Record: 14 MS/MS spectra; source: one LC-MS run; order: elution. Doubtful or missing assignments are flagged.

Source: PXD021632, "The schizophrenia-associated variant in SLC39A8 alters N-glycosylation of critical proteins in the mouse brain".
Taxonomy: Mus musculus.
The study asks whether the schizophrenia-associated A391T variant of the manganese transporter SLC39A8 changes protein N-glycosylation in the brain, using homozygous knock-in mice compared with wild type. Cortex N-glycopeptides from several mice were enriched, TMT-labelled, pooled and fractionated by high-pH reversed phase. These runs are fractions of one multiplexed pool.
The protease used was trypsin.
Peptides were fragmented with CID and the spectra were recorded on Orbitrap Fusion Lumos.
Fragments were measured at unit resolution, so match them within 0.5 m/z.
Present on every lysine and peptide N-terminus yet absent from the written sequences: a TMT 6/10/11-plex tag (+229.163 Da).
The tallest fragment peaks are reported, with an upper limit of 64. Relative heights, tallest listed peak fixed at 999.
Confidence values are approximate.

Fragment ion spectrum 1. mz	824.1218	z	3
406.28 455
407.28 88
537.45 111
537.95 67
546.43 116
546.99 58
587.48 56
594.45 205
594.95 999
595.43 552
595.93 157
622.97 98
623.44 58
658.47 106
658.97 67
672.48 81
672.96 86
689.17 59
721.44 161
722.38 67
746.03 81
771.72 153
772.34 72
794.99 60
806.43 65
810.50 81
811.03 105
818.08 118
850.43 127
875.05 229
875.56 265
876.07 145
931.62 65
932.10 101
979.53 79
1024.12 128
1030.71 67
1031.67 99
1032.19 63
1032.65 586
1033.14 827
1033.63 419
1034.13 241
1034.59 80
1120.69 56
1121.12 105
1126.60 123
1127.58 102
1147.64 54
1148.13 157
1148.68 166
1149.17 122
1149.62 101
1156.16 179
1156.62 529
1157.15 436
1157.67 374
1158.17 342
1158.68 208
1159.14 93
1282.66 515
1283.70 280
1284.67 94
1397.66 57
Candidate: KKENGVFEEISN(deam)SSGR at M+1
P(correct): 65%
Alternatives: KKEN(deam)GVFEEISN(deam)SSGR [25%]
Marked peaks (best match): 406.28 [y4+]; 407.28 [y4+ isotope]; 537.45 [b3++]; 587.48 [b1+]; 594.45 [b4++]; 672.48 [b6++]; 721.44 [y7+]; 722.38 [y7+ isotope]; 746.03 [b7++]; 810.50 [b8++]; 818.08 [precursor-H2O+++]; 850.43 [y8+]; 875.05 [b9++]; 931.62 [b10++]; 979.53 [y9+]; 1032.65 [b12++]; 1126.60 [y10+]; 1127.58 [y10+ isotope]; 1148.13 [b15++]; 1282.66 [y12+]; 1283.70 [y12+ isotope]

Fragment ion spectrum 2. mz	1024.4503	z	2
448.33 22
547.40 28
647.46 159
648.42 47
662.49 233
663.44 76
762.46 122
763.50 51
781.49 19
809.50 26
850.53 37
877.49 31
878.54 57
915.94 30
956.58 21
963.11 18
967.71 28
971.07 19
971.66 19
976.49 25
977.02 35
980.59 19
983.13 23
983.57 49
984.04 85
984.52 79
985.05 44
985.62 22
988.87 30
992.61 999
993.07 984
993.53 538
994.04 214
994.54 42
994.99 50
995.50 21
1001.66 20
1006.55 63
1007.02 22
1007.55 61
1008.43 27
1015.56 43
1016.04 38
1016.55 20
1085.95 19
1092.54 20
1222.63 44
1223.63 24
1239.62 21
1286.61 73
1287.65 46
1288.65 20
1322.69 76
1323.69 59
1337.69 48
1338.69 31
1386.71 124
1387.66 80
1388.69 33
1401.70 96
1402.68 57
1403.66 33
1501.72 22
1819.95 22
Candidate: SMVDFM(ox)NTDN(deam)FTSHR
P(correct): 98%
Marked peaks: 448.33 [b2+]; 547.40 [b3+]; 647.46 [y5+]; 648.42 [y5+ isotope]; 662.49 [b4+]; 663.44 [b4+ isotope]; 762.46 [y6+]; 763.50 [y6+ isotope]; 781.49 [a5+]; 809.50 [b5+]; 877.49 [y7+]; 956.58 [b6+]; 1015.56 [precursor-H2O++]; 1092.54 [y9+]; 1222.63 [y10-NH3+]; 1223.63 [y10-NH3+ isotope]; 1239.62 [y10+]; 1286.61 [b9+]; 1287.65 [b9+ isotope]; 1386.71 [y11+]; 1387.66 [y11+ isotope]; 1401.70 [b10+]; 1402.68 [b10+ isotope]; 1501.72 [y12+]

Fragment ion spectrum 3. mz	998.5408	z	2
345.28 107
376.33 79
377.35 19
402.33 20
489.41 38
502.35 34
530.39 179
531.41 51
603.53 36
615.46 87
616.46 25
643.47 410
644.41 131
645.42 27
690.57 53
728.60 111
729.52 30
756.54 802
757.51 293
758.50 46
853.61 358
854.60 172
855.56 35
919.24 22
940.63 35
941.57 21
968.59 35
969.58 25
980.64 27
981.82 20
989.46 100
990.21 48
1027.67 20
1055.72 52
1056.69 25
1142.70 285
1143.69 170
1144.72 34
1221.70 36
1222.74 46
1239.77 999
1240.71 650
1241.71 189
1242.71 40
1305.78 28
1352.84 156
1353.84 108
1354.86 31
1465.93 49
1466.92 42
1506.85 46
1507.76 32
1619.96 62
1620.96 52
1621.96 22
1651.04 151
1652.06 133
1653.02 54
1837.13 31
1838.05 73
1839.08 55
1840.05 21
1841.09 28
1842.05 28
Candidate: DGQLLPSSN(deam)YSNIK at M+1
P(correct): 90%
Marked peaks: 345.28 [b1+]; 376.33 [y1+]; 377.35 [y1+ isotope]; 402.33 [b2+]; 489.41 [y2+]; 502.35 [a3+]; 530.39 [b3+]; 531.41 [b3+ isotope]; 603.53 [y3+]; 615.46 [a4+]; 643.47 [b4+]; 644.41 [b4+ isotope]; 690.57 [y4+]; 728.60 [a5+]; 756.54 [b5+]; 757.51 [b5+ isotope]; 853.61 [y5+ or b6+]; 940.63 [b7+]; 941.57 [b7+ isotope]; 968.59 [y6+]; 969.58 [y6+ isotope]; 989.46 [precursor-H2O++]; 1027.67 [b8+]; 1055.72 [y7+]; 1056.69 [y7+ isotope]; 1142.70 [y8+ or b9+]; 1221.70 [y9-H2O+]; 1222.74 [y9-NH3+]; 1239.77 [y9+]; 1240.71 [y9+ isotope]; 1305.78 [b10+]; 1352.84 [y10+]; 1353.84 [y10+ isotope]; 1465.93 [y11+]; 1466.92 [y11+ isotope]; 1506.85 [b12+]; 1507.76 [b12+ isotope]; 1619.96 [b13+]; 1620.96 [b13+ isotope]; 1651.04 [y13+]; 1652.06 [y13+ isotope]

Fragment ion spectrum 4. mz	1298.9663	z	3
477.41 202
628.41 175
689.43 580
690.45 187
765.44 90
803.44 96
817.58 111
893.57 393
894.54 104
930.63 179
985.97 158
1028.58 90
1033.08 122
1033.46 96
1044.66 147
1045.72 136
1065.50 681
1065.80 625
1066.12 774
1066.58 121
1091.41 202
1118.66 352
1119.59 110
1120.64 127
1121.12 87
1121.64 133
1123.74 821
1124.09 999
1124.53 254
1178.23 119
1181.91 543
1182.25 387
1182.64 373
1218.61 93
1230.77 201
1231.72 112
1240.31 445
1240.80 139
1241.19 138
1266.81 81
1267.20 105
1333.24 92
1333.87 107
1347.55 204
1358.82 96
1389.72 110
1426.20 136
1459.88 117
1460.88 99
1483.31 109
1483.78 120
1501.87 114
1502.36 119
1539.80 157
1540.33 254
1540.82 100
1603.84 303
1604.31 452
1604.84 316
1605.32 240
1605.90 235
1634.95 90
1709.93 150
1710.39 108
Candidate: VSPDHQPQPQYVSYN(deam)QSSYTQWNLQPDTK
P(correct): 70%
Alternatives: VSPDHQPQ(deam)PQYVSYNQSSYTQWNLQPDTK [10%]; VSPDHQPQPQ(deam)YVSYNQSSYTQWNLQPDTK [10%]; VSPDHQPQPQYVSYNQ(deam)SSYTQWNLQPDTK [5%]
Marked peaks (best match): 477.41 [y2+]; 628.41 [b4+]; 689.43 [y4+]; 690.45 [y4+ isotope]; 765.44 [b5+]; 803.44 [b12++]; 817.58 [y5+]; 893.57 [b6+]; 894.54 [b6+ isotope]; 930.63 [y6+]; 985.97 [b15++]; 1044.66 [y7+]; 1118.66 [b8+]; 1119.59 [b8+ isotope]; 1218.61 [b19++]; 1230.77 [y8+]; 1231.72 [y8+ isotope]; 1333.24 [b21++]; 1358.82 [y9+]; 1426.20 [b22++]; 1459.88 [y10+]; 1460.88 [y10+ isotope]; 1483.31 [b23++]; 1501.87 [y23++]; 1539.80 [b24++]; 1603.84 [b25++]; 1709.93 [y12+]

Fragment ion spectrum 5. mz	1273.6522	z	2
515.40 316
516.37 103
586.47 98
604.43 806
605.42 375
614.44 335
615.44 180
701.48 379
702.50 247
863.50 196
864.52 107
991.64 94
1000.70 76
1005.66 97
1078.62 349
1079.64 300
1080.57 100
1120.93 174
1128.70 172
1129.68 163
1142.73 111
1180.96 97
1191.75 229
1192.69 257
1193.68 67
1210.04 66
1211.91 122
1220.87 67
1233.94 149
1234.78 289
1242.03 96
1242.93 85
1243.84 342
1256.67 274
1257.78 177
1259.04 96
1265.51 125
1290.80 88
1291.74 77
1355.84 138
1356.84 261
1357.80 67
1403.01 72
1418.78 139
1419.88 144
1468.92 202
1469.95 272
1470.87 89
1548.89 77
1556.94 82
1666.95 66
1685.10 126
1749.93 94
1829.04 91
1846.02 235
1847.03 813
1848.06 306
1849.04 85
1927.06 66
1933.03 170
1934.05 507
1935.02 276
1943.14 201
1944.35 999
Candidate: VWVSPSNEQVLSQGSN(deam)GSVSVR
P(correct): 90%
Marked peaks: 515.40 [b2+]; 516.37 [b2+ isotope]; 586.47 [a3+]; 604.43 [y6+]; 605.42 [y6+ isotope]; 614.44 [b3+]; 615.44 [b3+ isotope]; 701.48 [b4+]; 863.50 [y9+]; 864.52 [y9+ isotope]; 991.64 [y10+]; 1078.62 [y11+]; 1079.64 [y11+ isotope]; 1128.70 [b8+]; 1191.75 [y12+]; 1256.67 [b9+]; 1257.78 [b9+ isotope]; 1290.80 [y13+]; 1291.74 [y13+ isotope]; 1355.84 [b10+]; 1418.78 [y14+]; 1419.88 [y14+ isotope]; 1468.92 [b11+]; 1666.95 [b13-NH3+]; 1829.04 [y18-NH3+]; 1846.02 [y18+]; 1933.03 [y19+]; 1943.14 [b16+]

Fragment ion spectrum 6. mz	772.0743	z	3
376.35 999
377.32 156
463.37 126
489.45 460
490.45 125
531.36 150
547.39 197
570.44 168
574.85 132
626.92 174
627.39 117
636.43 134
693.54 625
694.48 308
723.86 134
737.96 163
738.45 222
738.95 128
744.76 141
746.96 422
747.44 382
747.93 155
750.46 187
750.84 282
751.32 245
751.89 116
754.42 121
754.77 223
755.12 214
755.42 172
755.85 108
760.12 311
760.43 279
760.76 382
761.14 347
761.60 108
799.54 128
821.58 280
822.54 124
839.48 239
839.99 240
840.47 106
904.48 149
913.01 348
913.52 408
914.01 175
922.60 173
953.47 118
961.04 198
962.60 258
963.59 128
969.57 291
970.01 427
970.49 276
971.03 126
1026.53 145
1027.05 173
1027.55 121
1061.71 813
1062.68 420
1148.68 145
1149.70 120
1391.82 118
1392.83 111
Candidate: NLINDYVSN(deam)QTQGM(ox)IK at M+1
P(correct): 65%
Alternatives: NLINDYVSNQ(deam)TQGM(ox)IK at M+1 [20%]; NLINDYVSN(deam)Q(deam)TQGM(ox)IK [5%]
Marked peaks (best match): 376.35 [y1+]; 377.32 [y1+ isotope]; 489.45 [y2+]; 490.45 [y2+ isotope]; 570.44 [b3+]; 626.92 [y9++]; 636.43 [y3+]; 693.54 [y4+]; 694.48 [y4+ isotope]; 737.96 [b11-H2O++]; 746.96 [b11++]; 799.54 [b5+]; 821.58 [y5+]; 822.54 [y5+ isotope]; 839.48 [b13++]; 913.01 [b14++]; 922.60 [y6+]; 962.60 [b6+]; 963.59 [b6+ isotope]; 969.57 [b15++]; 1061.71 [b7+]; 1062.68 [b7+ isotope]; 1148.68 [b8+]; 1149.70 [b8+ isotope]; 1391.82 [b10+]; 1392.83 [b10+ isotope]

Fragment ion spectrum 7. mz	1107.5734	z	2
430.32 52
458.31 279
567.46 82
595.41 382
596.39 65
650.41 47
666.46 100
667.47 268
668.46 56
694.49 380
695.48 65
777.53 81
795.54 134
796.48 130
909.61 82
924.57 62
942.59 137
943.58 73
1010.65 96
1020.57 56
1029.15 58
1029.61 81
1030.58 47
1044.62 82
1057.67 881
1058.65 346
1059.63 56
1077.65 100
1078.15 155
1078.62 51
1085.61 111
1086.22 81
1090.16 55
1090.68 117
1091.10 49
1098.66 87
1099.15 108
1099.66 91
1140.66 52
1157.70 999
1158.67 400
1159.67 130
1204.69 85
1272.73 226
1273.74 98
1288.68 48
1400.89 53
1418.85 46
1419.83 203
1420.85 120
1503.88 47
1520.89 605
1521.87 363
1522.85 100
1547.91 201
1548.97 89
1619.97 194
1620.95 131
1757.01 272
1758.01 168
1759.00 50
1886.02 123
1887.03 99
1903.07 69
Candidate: VEHVTFN(deam)FTLENQIHR
P(correct): 99%
Marked peaks: 430.32 [a2+]; 458.31 [b2+]; 567.46 [a3+]; 595.41 [b3+]; 596.39 [b3+ isotope]; 650.41 [y5-NH3+]; 666.46 [a4+]; 667.47 [y5+]; 668.46 [y5+ isotope]; 694.49 [b4+]; 695.48 [b4+ isotope]; 777.53 [b5-H2O+]; 795.54 [b5+]; 796.48 [y6+]; 909.61 [y7+]; 924.57 [b6-H2O+]; 942.59 [b6+]; 1010.65 [y8+]; 1020.57 [b15++]; 1029.61 [a7+]; 1057.67 [b7+]; 1058.65 [b7+ isotope]; 1098.66 [precursor-H2O++]; 1140.66 [y9-NH3+]; 1157.70 [y9+]; 1158.67 [y9+ isotope]; 1204.69 [b8+]; 1272.73 [y10+]; 1273.74 [y10+ isotope]; 1288.68 [b9-NH3+]; 1400.89 [b10-H2O+]; 1418.85 [b10+]; 1419.83 [y11+]; 1420.85 [y11+ isotope]; 1503.88 [y12-NH3+]; 1520.89 [y12+]; 1521.87 [y12+ isotope]; 1547.91 [b11+]; 1548.97 [b11+ isotope]; 1619.97 [y13+]; 1620.95 [y13+ isotope]; 1757.01 [y14+]; 1758.01 [y14+ isotope]; 1886.02 [y15+]; 1887.03 [y15+ isotope]; 1903.07 [b14+]

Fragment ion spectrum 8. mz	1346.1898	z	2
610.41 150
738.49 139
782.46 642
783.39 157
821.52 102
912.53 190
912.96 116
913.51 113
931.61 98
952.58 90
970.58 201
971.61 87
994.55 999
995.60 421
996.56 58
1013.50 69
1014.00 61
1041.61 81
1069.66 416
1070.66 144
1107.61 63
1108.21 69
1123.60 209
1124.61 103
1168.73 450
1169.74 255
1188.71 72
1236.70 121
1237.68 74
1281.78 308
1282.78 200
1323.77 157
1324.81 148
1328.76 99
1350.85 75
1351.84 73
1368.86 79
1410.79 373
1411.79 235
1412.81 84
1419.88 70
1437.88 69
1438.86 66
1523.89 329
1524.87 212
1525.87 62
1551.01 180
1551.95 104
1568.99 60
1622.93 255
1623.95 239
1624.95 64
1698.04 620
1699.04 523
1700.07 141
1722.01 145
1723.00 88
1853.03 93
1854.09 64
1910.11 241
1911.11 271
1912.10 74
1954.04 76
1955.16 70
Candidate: SHGVQTMVVLSSLEPN(deam)TTYEIR
P(correct): 98%
Marked peaks: 610.41 [b4+]; 738.49 [b5+]; 782.46 [y6+]; 783.39 [y6+ isotope]; 821.52 [b6-H2O+]; 952.58 [b7-H2O+]; 970.58 [b7+]; 971.61 [b7+ isotope]; 994.55 [y8+]; 995.60 [y8+ isotope]; 1041.61 [y18++ or a8+]; 1069.66 [b8+]; 1070.66 [b8+ isotope]; 1123.60 [y9+]; 1124.61 [y9+ isotope]; 1168.73 [b9+]; 1169.74 [b9+ isotope]; 1236.70 [y10+]; 1237.68 [y10+ isotope]; 1281.78 [b10+]; 1282.78 [b10+ isotope]; 1323.77 [y11+]; 1324.81 [y11+ isotope]; 1350.85 [b11-H2O+]; 1368.86 [b11+]; 1410.79 [y12+]; 1411.79 [y12+ isotope]; 1437.88 [b12-H2O+]; 1523.89 [y13+]; 1524.87 [y13+ isotope]; 1551.01 [b13-H2O+]; 1568.99 [b13+]; 1622.93 [y14+]; 1623.95 [y14+ isotope]; 1698.04 [b14+]; 1699.04 [b14+ isotope]; 1722.01 [y15+]; 1723.00 [y15+ isotope]; 1853.03 [y16+]; 1854.09 [y16+ isotope]; 1910.11 [b16+]; 1911.11 [b16+ isotope]; 1954.04 [y17+]; 1955.16 [y17+ isotope]

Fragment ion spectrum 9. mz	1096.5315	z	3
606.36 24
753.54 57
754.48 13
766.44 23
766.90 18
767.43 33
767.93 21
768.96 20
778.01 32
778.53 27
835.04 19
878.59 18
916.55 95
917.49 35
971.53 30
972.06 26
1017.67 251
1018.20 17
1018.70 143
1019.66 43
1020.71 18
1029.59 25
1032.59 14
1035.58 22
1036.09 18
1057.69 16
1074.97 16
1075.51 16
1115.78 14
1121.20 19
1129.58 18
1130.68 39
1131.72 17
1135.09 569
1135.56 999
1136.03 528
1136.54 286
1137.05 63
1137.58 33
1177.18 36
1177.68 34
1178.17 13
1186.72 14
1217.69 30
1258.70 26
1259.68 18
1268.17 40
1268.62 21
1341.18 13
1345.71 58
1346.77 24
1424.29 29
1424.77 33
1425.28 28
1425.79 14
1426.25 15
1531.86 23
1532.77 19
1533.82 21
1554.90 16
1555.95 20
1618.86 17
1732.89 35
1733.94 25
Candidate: VDQNDN(deam)TSLQWSNPAQQTLYFDDK at M+1
P(correct): 65%
Alternatives: VDQ(deam)NDNTSLQWSNPAQQTLYFDDK at M+1 [20%]
Marked peaks (best match): 606.36 [y3+]; 753.54 [y4+]; 754.48 [y4+ isotope]; 778.01 [y11++]; 916.55 [y5+ or b6+]; 971.53 [y14++]; 1017.67 [b7+]; 1029.59 [y6+]; 1035.58 [y15++]; 1130.68 [y7+]; 1131.72 [y7+ isotope]; 1135.56 [y17++]; 1217.69 [b9+]; 1258.70 [y8+]; 1259.68 [y8+ isotope]; 1345.71 [b10+]; 1346.77 [b10+ isotope]; 1531.86 [b11+]; 1532.77 [b11+ isotope]; 1618.86 [b12+]; 1732.89 [b13+]; 1733.94 [b13+ isotope]

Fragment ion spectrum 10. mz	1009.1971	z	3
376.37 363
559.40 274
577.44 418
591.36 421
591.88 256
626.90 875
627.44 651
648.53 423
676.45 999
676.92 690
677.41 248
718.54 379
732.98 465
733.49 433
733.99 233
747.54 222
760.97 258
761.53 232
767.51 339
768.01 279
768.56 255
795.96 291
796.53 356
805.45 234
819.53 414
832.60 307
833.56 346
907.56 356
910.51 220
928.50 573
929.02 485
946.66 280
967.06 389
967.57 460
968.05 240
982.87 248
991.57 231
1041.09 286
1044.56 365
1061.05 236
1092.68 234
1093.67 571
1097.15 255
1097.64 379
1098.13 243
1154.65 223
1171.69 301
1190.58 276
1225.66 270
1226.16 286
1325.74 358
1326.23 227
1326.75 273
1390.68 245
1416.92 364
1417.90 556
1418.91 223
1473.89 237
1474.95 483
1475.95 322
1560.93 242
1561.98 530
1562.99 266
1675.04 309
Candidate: VDDEMPQHAVLSGPNLFIN(deam)NLN(deam)K
P(correct): 70%
Alternatives: VDDEMPQHAVLSGPNLFIN(deam)N(deam)LNK [20%]
Marked peaks (best match): 376.37 [y1+]; 559.40 [b3+]; 591.36 [b8++]; 626.90 [b9++]; 676.45 [b10++]; 718.54 [y4+]; 732.98 [b11++]; 767.51 [b12-H2O++]; 795.96 [b13-H2O++]; 819.53 [b5+]; 833.56 [y5+]; 910.51 [b15++]; 946.66 [y6+]; 967.06 [b16++]; 982.87 [y16-H2O++]; 991.57 [y16++]; 1044.56 [b7+]; 1093.67 [y7+]; 1097.15 [b18++]; 1154.65 [b19++]; 1325.74 [b22++]; 1417.90 [y10+]; 1418.91 [y10+ isotope]; 1474.95 [y11+]; 1475.95 [y11+ isotope]; 1561.98 [y12+]; 1562.99 [y12+ isotope]; 1675.04 [y13+]

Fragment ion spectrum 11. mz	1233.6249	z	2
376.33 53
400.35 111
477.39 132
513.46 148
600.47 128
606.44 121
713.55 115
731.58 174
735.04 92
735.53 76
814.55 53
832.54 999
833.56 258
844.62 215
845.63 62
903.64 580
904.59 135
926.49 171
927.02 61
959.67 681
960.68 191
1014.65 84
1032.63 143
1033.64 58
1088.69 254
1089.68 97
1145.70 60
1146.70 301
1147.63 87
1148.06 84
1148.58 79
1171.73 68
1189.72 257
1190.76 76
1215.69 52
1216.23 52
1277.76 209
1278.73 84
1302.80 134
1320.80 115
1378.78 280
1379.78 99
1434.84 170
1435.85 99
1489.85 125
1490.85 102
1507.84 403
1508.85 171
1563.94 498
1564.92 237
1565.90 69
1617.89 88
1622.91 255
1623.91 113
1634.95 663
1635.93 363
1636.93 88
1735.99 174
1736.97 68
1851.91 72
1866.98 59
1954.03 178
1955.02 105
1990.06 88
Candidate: AVISMLN(deam)ETMNEAPEETK
P(correct): 99%
Marked peaks: 376.33 [y1+]; 400.35 [b2+]; 477.39 [y2+]; 513.46 [b3+]; 600.47 [b4+]; 606.44 [y3+]; 713.55 [b5-H2O+]; 731.58 [b5+]; 735.53 [y4+]; 814.55 [y5-H2O+]; 832.54 [y5+]; 833.56 [y5+ isotope]; 844.62 [b6+]; 845.63 [b6+ isotope]; 903.64 [y6+]; 904.59 [y6+ isotope]; 959.67 [b7+]; 960.68 [b7+ isotope]; 1014.65 [y7-H2O+]; 1032.63 [y7+]; 1033.64 [y7+ isotope]; 1088.69 [b8+]; 1089.68 [b8+ isotope]; 1146.70 [y8+]; 1147.63 [y8+ isotope]; 1171.73 [b9-H2O+]; 1189.72 [b9+]; 1190.76 [b9+ isotope]; 1277.76 [y9+]; 1278.73 [y9+ isotope]; 1302.80 [b10-H2O+]; 1320.80 [b10+]; 1378.78 [y10+]; 1379.78 [y10+ isotope]; 1434.84 [b11+]; 1435.85 [b11+ isotope]; 1489.85 [y11-H2O+]; 1507.84 [y11+]; 1508.85 [y11+ isotope]; 1563.94 [b12+]; 1564.92 [b12+ isotope]; 1617.89 [b13-NH3+]; 1622.91 [y12+]; 1623.91 [y12+ isotope]; 1634.95 [b13+]; 1635.93 [b13+ isotope]; 1735.99 [y13+]; 1736.97 [y13+ isotope]; 1866.98 [y14+]; 1954.03 [y15+]; 1955.02 [y15+ isotope]; 1990.06 [b16+]

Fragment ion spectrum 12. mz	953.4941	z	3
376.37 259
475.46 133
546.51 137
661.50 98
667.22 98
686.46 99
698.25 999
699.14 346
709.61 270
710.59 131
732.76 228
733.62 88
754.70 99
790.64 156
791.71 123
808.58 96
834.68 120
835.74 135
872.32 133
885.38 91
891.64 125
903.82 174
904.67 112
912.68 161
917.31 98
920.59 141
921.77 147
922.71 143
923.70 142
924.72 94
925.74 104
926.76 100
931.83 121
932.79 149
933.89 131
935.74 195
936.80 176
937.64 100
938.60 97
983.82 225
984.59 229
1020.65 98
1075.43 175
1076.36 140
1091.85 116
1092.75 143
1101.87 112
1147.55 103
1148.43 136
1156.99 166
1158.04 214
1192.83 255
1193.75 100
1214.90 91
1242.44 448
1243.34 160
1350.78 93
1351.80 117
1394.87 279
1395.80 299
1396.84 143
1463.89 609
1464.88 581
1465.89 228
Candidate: ATQLFTN(deam)QTDIPN(deam)MEDVYAVK
P(correct): 55%
Alternatives: ATQLFTNQ(deam)TDIPN(deam)MEDVYAVK [10%]; ATQLFTN(deam)Q(deam)TDIPNMEDVYAVK [5%]; ATQLFTN(deam)QTDIPNMEDVYAVK at M+1 [5%]
Marked peaks (best match): 376.37 [y1+]; 475.46 [y2+]; 546.51 [y3+]; 698.25 [y10++]; 709.61 [y4+]; 710.59 [y4+ isotope]; 732.76 [b11++]; 790.64 [b5+ or y5-H2O+]; 808.58 [y5+]; 891.64 [b6+]; 923.70 [y6+]; 924.72 [y6+ isotope]; 984.59 [y15++]; 1192.83 [b19++]; 1242.44 [b20++]; 1350.78 [b10+]; 1395.80 [y10+]; 1396.84 [y10+ isotope]; 1463.89 [b11+]; 1464.88 [b11+ isotope]

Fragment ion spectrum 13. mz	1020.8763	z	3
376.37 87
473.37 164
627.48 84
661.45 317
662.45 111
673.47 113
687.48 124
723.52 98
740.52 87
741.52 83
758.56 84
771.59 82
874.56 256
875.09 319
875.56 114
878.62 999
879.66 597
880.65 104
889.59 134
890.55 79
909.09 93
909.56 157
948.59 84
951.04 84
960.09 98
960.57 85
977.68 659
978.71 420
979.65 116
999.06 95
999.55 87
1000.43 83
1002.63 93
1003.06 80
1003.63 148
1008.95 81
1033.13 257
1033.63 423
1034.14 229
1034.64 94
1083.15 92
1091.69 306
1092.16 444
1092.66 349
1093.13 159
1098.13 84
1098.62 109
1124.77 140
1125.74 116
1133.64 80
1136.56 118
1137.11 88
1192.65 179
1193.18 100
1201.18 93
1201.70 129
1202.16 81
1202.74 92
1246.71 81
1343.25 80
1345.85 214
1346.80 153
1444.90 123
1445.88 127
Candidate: EQTVSDPFLVVSN(deam)TSTFVPYEIK at M+1
P(correct): 90%
Marked peaks: 376.37 [y1+]; 687.48 [b4+]; 874.56 [b14++]; 878.62 [y5+]; 879.66 [y5+ isotope]; 889.59 [b6+]; 890.55 [b6+ isotope]; 909.09 [b15-H2O++]; 977.68 [y6+]; 978.71 [y6+ isotope]; 1033.13 [b17-H2O++]; 1091.69 [b18++]; 1124.77 [y7+]; 1125.74 [y7+ isotope]; 1133.64 [b8+]; 1246.71 [b9+]; 1345.85 [b10+]; 1346.80 [b10+ isotope]; 1444.90 [b11+]; 1445.88 [b11+ isotope]

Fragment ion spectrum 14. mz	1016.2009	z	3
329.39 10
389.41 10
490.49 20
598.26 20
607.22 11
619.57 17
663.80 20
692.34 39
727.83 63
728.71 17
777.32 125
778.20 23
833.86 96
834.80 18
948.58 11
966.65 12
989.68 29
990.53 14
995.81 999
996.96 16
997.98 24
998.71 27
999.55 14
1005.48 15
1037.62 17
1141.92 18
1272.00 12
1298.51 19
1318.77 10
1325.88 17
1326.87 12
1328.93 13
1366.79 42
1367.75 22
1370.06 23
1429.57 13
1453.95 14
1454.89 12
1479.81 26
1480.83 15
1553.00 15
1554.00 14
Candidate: VPIQ(deam)SN(deam)ETLLGAVINNVSEAM(ox)ETLTR
P(correct): 55%
Alternatives: VPIQSN(deam)ETLLGAVINNVSEAM(ox)ETLTR at M+1 [30%]
Marked peaks (best match): 490.49 [y4+]; 692.34 [b11++]; 727.83 [b12++]; 777.32 [b13++]; 833.86 [b14++]; 997.98 [b17++]; 1366.79 [b11-NH3+]; 1367.75 [b11-NH3+ isotope]